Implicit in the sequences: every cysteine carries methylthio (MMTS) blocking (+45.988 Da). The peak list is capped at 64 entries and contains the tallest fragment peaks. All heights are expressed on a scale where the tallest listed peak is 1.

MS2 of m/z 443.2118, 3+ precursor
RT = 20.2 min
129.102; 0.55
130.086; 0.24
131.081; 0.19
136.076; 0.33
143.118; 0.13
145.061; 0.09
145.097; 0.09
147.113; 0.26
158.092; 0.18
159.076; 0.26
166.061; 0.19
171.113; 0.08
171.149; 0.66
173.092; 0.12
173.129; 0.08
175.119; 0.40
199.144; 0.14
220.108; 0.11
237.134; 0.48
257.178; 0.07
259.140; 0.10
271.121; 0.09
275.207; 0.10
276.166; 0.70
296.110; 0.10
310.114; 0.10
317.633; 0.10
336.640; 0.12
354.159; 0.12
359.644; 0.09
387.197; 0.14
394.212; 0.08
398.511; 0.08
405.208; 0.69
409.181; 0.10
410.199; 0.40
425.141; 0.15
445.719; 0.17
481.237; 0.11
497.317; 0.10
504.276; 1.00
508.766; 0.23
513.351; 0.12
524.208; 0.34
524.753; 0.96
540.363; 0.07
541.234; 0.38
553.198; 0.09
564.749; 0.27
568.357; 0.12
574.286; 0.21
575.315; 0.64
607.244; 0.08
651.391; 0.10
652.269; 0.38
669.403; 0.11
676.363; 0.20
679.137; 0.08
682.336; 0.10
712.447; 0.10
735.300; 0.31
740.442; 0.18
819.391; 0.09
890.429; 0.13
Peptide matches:
* VHGDDQTAVETR, 99%
Calculated monoisotopic mass: 1326.6164 Da
Precursor mass error: -2.1 ppm
Intensity explained: 41%
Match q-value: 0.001
Peak assignments:
175.119 → y1
276.166 → y2
405.208 → y3
504.276 → y4
575.315 → y5
676.363 → y6
237.134 → b2
409.181 → b4
524.208 → b5
652.269 → b6
158.092 → y1-NH3
259.140 → y2-NH3
387.197 → y3-H2O
317.633 → b6-H2O++
735.300 → b7-H2O
310.114 → int(HGD)
425.141 → int(HGDD)

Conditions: The sample was taken from Marchantia polymorpha. The protein sample was treated with trypsin for digestion. The instrument in this experiment was Orbitrap Exploris 480; ions were fragmented by HCD.